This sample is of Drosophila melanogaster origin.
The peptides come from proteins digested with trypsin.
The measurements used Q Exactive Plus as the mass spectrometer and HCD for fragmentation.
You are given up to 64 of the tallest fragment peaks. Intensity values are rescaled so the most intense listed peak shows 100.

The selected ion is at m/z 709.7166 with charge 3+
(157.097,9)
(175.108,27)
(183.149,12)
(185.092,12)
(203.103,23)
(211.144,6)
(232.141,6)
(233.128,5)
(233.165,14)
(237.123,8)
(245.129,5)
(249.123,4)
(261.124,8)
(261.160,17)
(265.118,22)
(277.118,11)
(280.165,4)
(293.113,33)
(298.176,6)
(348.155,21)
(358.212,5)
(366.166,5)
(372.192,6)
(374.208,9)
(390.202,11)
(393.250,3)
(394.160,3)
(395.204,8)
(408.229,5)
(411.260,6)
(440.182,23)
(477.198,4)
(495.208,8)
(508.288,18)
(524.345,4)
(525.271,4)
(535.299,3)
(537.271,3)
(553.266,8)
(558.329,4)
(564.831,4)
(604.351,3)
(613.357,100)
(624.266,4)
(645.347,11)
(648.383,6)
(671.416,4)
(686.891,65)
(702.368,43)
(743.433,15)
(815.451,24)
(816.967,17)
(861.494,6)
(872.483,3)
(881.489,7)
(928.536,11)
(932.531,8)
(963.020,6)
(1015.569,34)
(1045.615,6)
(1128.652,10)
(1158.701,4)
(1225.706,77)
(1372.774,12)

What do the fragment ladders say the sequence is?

The neutral mass calculated from the precursor m/z 709.7166 and charge 3+ is 2126.128 Da.

y ladder, read from the C-terminal end, beginning with water plus a proton (19.018):
y2 232.141: +213.123 = a gap, perhaps G + R, or N + V
y3 395.204: +163.063 = Y
y4 508.288: +113.084 = L/I
y5 645.347: +137.059 = H
y6 702.368: +57.021 = G
y7 815.451: +113.083 = L/I
y8 928.536: +113.085 = L/I
y9 1015.569: +87.033 = S
y10 1128.652: +113.083 = L/I
y11 1225.706: +97.054 = P
y12 1372.774: +147.068 = F
Last y ion to MH+: 754.36 = an open gap

Here is the b series, read from the N-terminus and starting from a proton (1.007):
b2 203.103: +202.096 = a gap, perhaps A + M, or T + T
b3 366.166: +163.063 = Y
b4 495.208: +129.042 = E

Joining the ladders at b 495.208 and y 1372.774: 260.16 = a gap, perhaps F + L/I

Reading, N- to C-terminus: <gap 202.096>YE<gap 260.16>FPLSLLGHLY<gap 213.123> (unresolved stretches are given as masses). Each L may be isoleucine.

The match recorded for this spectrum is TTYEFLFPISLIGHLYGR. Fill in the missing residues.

TT weighs 202.095, for the gap of 202.096.
FL weighs 260.152, for the gap of 260.16.
GR weighs 213.123, for the gap of 213.123.
Calculated mass 2126.120 Da; observed 2126.128 Da.

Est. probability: 99%
Peak annotations:
175.108 → a(2)
183.149 → internal PI-CO
185.092 → b(2)-H2O
203.103 → b(2)
211.144 → internal PI
232.141 → y(2)
233.165 → internal FL-CO
237.123 → internal TY-CO
245.129 → internal FP
249.123 → internal EF-CO
261.160 → internal FL
265.118 → internal TY
277.118 → internal EF
280.165 → internal PIS-H2O
293.113 → internal YE
298.176 → internal PIS
348.155 → b(3)-H2O
358.212 → internal LFP
366.166 → b(3)
372.192 → internal EFL-H2O
390.202 → internal EFL
394.160 → internal TYE
395.204 → y(3)
408.229 → y(7)++
411.260 → internal PISL
440.182 → internal YEF
477.198 → b(4)-H2O
495.208 → b(4)
508.288 → y(4)
524.345 → internal PISLI
537.271 → internal EFLF
553.266 → internal YEFL
564.831 → y(10)++
604.351 → y(11)-H2O++
613.357 → y(11)++
624.266 → b(5)-H2O
645.347 → y(5)
686.891 → y(12)++
702.368 → y(6)
743.433 → y(13)++
815.451 → y(7)
816.967 → y(14)++
872.483 → y(15)-H2O++
881.489 → y(15)++
928.536 → y(8)
963.020 → y(16)++
1015.569 → y(9)
1128.652 → y(10)
1225.706 → y(11)
1372.774 → y(12)